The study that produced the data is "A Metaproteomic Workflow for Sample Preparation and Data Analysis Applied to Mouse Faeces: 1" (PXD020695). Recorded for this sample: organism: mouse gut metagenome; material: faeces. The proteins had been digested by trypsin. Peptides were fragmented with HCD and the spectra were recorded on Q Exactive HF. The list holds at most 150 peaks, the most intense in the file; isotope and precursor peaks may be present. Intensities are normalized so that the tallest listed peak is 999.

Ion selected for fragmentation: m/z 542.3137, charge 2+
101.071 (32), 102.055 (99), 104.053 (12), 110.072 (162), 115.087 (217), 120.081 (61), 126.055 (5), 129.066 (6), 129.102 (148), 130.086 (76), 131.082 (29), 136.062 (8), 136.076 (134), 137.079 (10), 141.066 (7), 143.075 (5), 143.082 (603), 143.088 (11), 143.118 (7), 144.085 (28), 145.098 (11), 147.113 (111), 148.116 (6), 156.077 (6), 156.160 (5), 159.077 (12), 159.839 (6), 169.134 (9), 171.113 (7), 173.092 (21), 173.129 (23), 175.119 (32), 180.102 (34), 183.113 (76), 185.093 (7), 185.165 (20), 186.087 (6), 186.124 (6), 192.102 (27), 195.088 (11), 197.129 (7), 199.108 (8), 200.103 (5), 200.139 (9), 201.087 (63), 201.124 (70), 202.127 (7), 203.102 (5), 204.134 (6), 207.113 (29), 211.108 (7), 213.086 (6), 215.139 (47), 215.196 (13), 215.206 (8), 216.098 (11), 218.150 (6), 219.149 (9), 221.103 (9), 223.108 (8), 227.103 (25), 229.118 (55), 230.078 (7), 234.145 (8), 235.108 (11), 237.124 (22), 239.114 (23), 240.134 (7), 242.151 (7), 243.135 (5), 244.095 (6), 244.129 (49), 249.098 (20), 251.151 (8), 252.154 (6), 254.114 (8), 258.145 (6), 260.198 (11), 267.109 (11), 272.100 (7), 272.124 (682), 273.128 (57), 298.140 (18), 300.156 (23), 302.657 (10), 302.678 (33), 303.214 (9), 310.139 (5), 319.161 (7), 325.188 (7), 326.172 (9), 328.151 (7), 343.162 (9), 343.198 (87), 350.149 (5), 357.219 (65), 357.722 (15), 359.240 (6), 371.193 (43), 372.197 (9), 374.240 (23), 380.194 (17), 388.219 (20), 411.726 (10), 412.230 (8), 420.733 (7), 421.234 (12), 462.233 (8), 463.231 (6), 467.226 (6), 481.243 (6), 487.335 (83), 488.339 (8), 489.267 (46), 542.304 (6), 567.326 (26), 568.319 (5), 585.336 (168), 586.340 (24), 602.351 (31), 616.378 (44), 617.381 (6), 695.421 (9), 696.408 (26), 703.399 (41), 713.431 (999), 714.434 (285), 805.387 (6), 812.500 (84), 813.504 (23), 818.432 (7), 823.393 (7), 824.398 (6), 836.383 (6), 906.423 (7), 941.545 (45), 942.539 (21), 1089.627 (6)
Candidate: AAEVPEAIRK, confident
Modifications: none
Calculated monoisotopic mass: 1082.6084 Da
Mass error: +4.1 ppm
Bond coverage: 7 of 9
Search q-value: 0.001
Order not fixed by the main ion series: A7-I8
Identified fragments: 102.055 [Imm-E] | 115.087 [a2] | 129.102 [y1-18] | 130.086 [y1-17] | 143.082 [b2] | 144.085 [b2 13C] | 147.113 [y1] | 148.116 [y1 13C] | 169.134 [int(VP-28)] | 173.092 [int(AE-28)] | 197.129 [int(VP)] | 199.108 [int(PE-28)] | 201.087 [int(AE)] | 201.124 [int(EV-28)] | 202.127 [int(EV-28) 13C] | 211.108 [int(EV-18)] | 227.103 [int(PE)] | 229.118 [int(EV)] | 244.129 [a3] | 254.114 [b3-18] | 272.124 [b3] | 273.128 [b3 13C] | 298.140 [int(PEA)] | 300.156 [int(AEV)] | 303.214 [y2] | 326.172 [int(EVP)] | 343.198 [a4] | 357.219 [y6(2+)] | 357.722 [y6(2+) 13C] | 371.193 [b4] | 372.197 [b4 13C] | 487.335 [y4] | 488.339 [y4 13C] | 567.326 [int(PEAIR)] | 616.378 [y5] | 617.381 [y5 13C] | 695.421 [y6-18] | 696.408 [y6-17] | 713.431 [y6] | 714.434 [y6 13C] | 812.500 [y7] | 813.504 [y7 13C] | 941.545 [y8]